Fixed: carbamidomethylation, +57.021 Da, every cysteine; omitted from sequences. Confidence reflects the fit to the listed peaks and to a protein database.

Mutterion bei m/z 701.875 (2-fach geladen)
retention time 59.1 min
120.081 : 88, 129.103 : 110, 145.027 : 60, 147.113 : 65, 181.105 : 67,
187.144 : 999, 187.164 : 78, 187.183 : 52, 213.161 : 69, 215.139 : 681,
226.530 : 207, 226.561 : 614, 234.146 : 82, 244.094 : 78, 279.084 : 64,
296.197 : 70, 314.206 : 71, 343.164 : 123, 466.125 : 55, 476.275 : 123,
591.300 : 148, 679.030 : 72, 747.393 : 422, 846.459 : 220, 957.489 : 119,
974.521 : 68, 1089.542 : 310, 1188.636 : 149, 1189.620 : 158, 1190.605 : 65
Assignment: TLVDQVGVDELSK 0.99
PTMs: none | Formula: C60H103N15O23 | Monoisotopic mass: 1401.7351 Da | Intensity explained: 68% | Bonds covered: 9 of 12 | From protein: NAD-specific glutamate dehydrogenase (FOMPIDRAFT_1023833, S8E6H1) | Measured neutral mass: 1401.735 Da
Explained peaks: [(129.103, "y1-H2O+"), (147.113, "y1+"), (187.144, "a2+"), (213.161, "internal LV"), (215.139, "b2+"), (234.146, "y2+"), (244.094, "internal DQ"), (296.197, "b3-H2O+"), (314.206, "b3+"), (343.164, "internal VDQ"), (476.275, "y4+"), (591.300, "y5+"), (747.393, "y7+"), (846.459, "y8+"), (957.489, "y9-NH3+"), (974.521, "y9+"), (1089.542, "y10+")]

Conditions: Species of origin: Fomitopsis pinicola. The digest was prepared with trypsin. Instrument of acquisition: Orbitrap Exploris 480.